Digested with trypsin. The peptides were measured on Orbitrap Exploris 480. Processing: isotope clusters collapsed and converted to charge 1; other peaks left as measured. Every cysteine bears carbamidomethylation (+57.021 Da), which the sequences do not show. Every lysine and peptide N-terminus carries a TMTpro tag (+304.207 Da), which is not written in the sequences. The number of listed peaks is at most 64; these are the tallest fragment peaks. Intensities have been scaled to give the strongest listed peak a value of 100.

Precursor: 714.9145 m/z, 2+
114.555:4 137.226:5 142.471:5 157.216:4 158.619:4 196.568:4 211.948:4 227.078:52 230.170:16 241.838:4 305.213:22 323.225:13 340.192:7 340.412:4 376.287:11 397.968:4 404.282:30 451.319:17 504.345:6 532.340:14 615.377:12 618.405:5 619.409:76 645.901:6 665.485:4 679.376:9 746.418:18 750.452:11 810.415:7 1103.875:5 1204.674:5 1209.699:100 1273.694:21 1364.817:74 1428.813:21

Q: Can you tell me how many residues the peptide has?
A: It contains 7 residues.

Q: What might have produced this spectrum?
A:
1. VQM[Oxidation]MPAK [secure]

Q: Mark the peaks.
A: 619.409 [y(3)], 404.282 [b(1)], 305.213 [tag ion], 1428.813 [parent], 746.418 [b(4)-CH4SO], 451.319 [y(1)], 532.340 [b(2)], 615.377 [b(3)-CH4SO], 750.452 [y(4)], 376.287 [a(1)], 679.376 [b(3)], 810.415 [b(4)], 504.345 [a(2)]

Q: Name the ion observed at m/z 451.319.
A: Ion: y(1). m/z: 451.319. Corresponds to the last residue (K), charge 1+.